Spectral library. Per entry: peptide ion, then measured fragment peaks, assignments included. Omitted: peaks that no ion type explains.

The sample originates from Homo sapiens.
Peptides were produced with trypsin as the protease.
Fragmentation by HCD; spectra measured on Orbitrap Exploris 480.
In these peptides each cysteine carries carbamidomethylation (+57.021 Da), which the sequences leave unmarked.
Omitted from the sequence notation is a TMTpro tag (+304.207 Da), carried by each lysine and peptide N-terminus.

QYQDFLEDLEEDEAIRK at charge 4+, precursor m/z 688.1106
* mz 120.081 abund 100 Imm-F
* mz 136.076 abund 46 Imm-Y
* mz 201.123 abund 8 int. DL-CO
* mz 215.139 abund 5 int. LE-CO
* mz 227.066 abund 5 int. ED-H2O
* mz 229.118 abund 4 int. DL
* mz 243.134 abund 5 int. LE
* mz 244.093 abund 7 int. QD
* mz 245.077 abund 5 int. ED
* mz 305.214 abund 14 cleaved tag
* mz 358.161 abund 5 int. LED
* mz 405.277 abund 5 a1
* mz 407.156 abund 5 int. YQD
* mz 433.273 abund 51 b1
* mz 451.320 abund 21 y1
* mz 460.796 abund 7 y5^2
* mz 518.309 abund 5 y6^2
* mz 568.343 abund 4 a2
* mz 579.309 abund 5 b2-NH3
* mz 582.830 abund 9 y7^2
* mz 596.336 abund 21 b2
* mz 647.353 abund 10 y8^2
* mz 703.894 abund 11 y9^2
* mz 724.394 abund 9 b3
* mz 761.406 abund 12 y10^2
* mz 816.922 abund 5 y11-H2O^2
* mz 825.929 abund 13 y11^2
* mz 839.422 abund 54 b4
* mz 882.470 abund 5 y12^2
* mz 986.490 abund 14 b5
Assignment confidence: 0.99